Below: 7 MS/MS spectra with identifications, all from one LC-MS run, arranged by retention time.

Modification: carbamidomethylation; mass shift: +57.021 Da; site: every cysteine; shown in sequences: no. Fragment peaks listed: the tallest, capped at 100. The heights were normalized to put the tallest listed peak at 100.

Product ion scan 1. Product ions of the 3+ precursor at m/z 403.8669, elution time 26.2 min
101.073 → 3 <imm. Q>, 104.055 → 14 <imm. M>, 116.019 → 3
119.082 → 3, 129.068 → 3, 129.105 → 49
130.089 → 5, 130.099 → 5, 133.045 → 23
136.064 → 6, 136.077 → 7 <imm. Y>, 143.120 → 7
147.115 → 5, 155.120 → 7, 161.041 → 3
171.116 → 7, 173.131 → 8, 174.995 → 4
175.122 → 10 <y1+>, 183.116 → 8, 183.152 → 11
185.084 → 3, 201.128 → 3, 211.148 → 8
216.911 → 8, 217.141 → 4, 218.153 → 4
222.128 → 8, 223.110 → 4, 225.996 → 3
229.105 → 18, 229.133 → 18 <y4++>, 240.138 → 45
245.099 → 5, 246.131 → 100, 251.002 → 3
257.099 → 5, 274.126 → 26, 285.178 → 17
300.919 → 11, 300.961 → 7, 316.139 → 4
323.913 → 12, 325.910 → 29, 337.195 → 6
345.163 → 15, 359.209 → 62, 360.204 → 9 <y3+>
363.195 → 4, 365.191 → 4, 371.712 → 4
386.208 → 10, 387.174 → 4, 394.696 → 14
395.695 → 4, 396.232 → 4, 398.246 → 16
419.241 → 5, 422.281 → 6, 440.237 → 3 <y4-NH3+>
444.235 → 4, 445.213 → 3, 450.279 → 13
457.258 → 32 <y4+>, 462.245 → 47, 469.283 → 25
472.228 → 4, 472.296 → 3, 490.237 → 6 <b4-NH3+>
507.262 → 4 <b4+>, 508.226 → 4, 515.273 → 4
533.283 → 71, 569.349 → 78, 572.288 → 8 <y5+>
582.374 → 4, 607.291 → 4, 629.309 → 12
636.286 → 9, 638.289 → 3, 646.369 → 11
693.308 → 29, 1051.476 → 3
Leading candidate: KSYQMDPANR
Match probability: 0.90
Lower-ranked matches: none in contention
Protein match: Delta-aminolevulinic acid dehydratase (hemB, A0A291KIZ4)

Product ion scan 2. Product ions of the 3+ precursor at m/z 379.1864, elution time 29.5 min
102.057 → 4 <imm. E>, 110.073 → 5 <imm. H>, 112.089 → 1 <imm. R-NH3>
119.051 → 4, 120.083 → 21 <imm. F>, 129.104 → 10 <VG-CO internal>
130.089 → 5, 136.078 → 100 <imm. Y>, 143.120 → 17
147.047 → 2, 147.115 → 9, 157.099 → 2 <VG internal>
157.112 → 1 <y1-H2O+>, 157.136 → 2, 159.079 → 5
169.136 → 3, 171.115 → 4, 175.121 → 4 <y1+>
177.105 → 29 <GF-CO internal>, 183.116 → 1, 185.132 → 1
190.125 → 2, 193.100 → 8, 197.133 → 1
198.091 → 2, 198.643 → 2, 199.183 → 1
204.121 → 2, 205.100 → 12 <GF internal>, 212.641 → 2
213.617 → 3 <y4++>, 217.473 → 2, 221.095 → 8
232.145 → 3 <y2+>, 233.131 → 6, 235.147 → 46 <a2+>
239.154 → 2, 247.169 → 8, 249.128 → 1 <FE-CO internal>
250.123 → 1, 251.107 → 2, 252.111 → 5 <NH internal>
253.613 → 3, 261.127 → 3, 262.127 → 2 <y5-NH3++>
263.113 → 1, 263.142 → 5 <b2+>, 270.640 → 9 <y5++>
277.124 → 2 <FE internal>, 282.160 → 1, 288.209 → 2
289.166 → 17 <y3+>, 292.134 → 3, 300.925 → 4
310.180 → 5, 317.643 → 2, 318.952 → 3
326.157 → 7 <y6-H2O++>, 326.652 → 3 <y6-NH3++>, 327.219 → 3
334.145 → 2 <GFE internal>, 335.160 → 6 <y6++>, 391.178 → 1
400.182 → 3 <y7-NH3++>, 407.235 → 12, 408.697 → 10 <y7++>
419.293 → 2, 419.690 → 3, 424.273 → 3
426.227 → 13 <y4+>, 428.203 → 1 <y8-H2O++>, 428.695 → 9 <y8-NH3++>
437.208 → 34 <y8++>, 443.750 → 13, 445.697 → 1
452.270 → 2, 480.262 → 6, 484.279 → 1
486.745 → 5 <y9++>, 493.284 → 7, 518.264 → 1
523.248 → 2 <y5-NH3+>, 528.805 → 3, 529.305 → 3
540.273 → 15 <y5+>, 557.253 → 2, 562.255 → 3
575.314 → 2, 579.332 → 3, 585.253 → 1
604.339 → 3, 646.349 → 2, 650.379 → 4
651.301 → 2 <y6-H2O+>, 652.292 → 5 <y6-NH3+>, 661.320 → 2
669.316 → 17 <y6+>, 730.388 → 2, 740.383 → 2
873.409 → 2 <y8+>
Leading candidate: YVGFENHGGR
Match probability: 0.99
Lower-ranked matches: none in contention
Protein match: Lipid II isoglutaminyl synthase (glutamine-hydrolyzing) subunit GatD (gatD, A0A2X0RZ09)

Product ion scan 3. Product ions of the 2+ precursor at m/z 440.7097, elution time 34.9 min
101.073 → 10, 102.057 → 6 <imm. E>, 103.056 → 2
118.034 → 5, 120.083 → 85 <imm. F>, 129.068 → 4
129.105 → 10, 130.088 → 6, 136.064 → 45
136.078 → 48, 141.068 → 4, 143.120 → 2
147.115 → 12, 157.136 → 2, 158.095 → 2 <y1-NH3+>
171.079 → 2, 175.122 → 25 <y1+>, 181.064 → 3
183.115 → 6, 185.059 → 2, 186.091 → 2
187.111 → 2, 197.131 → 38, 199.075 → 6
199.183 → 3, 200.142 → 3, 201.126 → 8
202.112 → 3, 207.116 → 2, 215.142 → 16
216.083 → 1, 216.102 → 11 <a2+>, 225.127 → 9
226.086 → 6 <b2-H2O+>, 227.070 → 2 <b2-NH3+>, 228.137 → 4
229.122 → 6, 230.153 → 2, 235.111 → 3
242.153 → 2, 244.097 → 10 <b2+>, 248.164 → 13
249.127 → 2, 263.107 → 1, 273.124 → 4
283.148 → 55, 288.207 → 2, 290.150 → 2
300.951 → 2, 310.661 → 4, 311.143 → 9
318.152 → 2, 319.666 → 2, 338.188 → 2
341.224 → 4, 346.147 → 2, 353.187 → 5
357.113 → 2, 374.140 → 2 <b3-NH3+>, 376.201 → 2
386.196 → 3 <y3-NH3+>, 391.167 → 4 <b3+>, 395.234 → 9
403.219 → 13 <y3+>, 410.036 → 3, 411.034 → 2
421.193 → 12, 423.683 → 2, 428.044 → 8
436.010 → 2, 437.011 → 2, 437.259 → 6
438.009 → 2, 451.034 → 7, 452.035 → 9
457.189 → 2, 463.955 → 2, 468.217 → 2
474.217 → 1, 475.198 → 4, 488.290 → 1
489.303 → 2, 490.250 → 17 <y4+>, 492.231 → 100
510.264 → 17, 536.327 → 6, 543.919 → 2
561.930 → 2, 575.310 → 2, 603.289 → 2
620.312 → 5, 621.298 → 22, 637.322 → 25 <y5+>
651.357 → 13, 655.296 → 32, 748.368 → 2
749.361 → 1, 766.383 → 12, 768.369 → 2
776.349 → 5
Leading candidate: NEFSPMR
Match probability: 0.90
Lower-ranked matches: none in contention

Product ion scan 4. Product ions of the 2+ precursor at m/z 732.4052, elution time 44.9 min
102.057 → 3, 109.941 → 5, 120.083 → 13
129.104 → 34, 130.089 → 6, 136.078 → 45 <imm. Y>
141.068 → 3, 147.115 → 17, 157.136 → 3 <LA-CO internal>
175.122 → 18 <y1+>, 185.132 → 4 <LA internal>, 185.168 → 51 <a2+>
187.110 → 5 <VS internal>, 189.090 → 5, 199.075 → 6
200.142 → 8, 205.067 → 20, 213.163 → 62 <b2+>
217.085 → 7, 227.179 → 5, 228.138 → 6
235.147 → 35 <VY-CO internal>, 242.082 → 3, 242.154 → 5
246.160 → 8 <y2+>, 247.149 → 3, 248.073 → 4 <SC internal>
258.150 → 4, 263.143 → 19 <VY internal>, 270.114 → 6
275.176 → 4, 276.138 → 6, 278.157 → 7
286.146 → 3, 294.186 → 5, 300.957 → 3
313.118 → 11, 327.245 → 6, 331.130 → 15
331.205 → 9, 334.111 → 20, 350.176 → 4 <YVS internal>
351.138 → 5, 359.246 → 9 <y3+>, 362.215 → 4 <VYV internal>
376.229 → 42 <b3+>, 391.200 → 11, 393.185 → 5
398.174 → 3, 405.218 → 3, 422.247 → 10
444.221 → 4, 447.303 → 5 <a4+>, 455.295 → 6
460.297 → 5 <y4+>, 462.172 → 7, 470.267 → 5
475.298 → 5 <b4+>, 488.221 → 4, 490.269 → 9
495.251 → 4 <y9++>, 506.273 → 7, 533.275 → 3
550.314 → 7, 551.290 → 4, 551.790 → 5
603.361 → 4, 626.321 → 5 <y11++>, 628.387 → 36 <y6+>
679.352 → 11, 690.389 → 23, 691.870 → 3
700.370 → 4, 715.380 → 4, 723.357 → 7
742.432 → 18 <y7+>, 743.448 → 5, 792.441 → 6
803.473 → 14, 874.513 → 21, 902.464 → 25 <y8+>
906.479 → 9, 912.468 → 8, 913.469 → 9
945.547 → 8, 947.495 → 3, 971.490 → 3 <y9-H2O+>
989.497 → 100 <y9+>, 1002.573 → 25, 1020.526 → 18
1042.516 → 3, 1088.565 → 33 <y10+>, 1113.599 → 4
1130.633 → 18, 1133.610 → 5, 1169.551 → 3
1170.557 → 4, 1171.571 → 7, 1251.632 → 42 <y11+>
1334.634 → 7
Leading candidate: IVYVSCNPATLAR
Match probability: 0.90
Lower-ranked matches: none in contention
Likely interfering peptide: M(ox)GEQGAAISLVTDR/2 at m/z 732.37, with b2+ 205.07, b3+ 334.11, y3+ 391.20, b4+ 462.17, y4+ 490.27, y6+ 690.39, y7+ 803.47, y8+ 874.51, y9+ 945.55, y10+ 1002.57, y11+ 1130.63

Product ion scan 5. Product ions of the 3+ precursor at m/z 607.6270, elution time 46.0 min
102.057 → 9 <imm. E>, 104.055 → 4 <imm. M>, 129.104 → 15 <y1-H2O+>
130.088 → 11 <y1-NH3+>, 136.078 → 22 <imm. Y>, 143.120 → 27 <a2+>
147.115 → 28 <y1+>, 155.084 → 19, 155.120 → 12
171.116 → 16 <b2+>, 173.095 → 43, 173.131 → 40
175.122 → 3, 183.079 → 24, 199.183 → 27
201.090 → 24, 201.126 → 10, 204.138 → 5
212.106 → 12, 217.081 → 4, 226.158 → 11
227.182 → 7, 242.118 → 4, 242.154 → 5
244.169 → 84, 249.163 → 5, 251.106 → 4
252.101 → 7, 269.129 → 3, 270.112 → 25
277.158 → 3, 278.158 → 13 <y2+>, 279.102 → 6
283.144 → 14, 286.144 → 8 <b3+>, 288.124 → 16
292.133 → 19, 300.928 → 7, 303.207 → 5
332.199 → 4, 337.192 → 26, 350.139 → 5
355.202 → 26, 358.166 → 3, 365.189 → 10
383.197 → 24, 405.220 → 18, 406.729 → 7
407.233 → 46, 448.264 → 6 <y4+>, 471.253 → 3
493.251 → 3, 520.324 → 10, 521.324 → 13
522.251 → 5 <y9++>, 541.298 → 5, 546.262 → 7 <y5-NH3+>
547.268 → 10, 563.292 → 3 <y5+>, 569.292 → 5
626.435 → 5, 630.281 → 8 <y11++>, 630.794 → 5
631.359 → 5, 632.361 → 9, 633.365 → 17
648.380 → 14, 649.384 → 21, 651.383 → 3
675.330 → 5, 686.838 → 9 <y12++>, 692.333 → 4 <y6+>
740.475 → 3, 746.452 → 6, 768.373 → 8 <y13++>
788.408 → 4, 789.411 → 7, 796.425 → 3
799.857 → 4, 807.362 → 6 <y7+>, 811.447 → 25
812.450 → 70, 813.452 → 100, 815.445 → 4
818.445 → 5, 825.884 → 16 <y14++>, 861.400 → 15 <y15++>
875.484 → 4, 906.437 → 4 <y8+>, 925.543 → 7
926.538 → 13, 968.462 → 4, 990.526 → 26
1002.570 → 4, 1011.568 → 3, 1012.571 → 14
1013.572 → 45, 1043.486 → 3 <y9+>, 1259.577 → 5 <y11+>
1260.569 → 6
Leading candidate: VADYITDHVDEDGIMK
Match probability: 0.99
Lower-ranked matches: none in contention
Protein match: Cof-type HAD-IIB family hydrolase (ykrA, A0A1D2LTI8)
Likely interfering peptide: EASIYQIYPK/2 at m/z 606.33, with b2+ 201.09, y2+ 244.17, b3+ 288.12, y3+ 407.23, y4+ 520.32, y5+ 648.38, y6+ 811.45, y8+ 1011.57

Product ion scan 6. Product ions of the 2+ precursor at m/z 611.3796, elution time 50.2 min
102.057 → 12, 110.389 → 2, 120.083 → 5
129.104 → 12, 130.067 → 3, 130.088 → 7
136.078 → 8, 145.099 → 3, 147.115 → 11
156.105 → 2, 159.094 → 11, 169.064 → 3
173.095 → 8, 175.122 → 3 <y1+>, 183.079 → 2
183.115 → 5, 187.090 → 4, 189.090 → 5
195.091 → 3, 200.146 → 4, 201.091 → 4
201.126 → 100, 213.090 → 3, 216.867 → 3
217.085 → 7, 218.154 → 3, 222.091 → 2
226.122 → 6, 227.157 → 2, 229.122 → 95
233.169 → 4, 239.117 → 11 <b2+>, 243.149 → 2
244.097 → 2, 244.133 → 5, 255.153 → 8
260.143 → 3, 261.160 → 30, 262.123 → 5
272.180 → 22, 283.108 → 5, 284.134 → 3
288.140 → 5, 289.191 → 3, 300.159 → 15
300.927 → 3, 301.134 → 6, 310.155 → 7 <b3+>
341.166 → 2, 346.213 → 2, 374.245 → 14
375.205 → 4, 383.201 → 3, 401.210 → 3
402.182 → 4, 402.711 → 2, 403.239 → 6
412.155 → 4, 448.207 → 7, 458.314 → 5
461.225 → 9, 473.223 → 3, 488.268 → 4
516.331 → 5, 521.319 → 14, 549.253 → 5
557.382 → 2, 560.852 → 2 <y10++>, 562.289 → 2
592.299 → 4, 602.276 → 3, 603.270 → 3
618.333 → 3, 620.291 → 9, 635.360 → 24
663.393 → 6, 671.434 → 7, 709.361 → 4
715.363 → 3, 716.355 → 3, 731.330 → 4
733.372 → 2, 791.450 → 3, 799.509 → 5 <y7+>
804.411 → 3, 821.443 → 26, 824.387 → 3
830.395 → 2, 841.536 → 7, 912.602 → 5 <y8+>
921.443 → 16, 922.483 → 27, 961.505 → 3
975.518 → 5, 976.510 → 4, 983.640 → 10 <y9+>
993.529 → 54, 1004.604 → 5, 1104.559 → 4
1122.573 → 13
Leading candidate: THALTLLSIPR
Match probability: 0.90
Lower-ranked matches: none in contention
Likely interfering peptide: VEATWNFINK/2 at m/z 611.33, with y1+ 147.12, b2+ 229.12, y2+ 261.16, b3+ 300.16, y3+ 374.25, b4+ 401.21, y4+ 521.32, y5+ 635.36, y6+ 821.44, y8+ 993.53, y9+ 1122.57

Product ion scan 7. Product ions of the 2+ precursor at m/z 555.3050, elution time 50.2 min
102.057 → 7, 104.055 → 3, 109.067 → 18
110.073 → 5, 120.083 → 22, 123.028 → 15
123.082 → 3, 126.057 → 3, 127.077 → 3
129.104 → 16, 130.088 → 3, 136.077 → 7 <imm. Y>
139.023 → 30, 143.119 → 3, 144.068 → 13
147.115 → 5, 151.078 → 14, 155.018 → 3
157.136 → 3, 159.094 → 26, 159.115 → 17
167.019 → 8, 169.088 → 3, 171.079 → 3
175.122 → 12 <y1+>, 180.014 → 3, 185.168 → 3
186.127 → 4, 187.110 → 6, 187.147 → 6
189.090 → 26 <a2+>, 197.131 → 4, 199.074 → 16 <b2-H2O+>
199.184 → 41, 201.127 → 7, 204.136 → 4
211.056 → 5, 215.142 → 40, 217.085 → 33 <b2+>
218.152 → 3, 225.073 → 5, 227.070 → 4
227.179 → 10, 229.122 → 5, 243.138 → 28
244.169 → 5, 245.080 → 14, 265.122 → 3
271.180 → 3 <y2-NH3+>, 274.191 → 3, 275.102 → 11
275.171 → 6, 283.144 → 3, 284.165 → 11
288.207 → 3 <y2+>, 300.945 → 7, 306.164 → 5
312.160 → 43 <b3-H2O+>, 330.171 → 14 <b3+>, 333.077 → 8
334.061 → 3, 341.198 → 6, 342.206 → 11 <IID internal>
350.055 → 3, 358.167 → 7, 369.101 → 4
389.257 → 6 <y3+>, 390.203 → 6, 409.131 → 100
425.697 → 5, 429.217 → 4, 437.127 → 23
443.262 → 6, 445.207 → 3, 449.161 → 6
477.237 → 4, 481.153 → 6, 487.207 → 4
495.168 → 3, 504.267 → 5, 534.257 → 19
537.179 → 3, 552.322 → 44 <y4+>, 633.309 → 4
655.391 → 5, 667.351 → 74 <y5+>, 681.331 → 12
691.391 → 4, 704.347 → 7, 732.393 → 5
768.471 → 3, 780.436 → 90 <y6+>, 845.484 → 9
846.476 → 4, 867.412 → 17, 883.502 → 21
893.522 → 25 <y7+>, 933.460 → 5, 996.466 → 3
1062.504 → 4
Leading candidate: DTIIDYTIR
Match probability: 0.99
Lower-ranked matches: none in contention
Likely interfering peptide: IEDELEDLAEYHGK/3 at m/z 554.27, with y1+ 147.12, y2+ 204.14, b2+ 243.14, y3+ 341.20, b3+ 358.17, b4+ 487.21, y4+ 504.27, y5+ 633.31, y6+ 704.35

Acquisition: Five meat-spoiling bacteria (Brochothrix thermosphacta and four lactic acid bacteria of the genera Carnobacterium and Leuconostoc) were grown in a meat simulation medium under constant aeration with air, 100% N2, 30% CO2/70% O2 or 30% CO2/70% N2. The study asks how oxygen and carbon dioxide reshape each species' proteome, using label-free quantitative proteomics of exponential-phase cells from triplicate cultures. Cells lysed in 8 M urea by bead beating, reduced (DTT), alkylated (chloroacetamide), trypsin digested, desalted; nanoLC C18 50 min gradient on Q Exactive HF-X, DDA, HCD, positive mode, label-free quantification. Sample conditions: material: bacterial cells; medium: meat simulation medium; time: exponential growth phase. The protease used was trypsin. The instrument in this experiment was Q Exactive HF-X; ions were fragmented by HCD.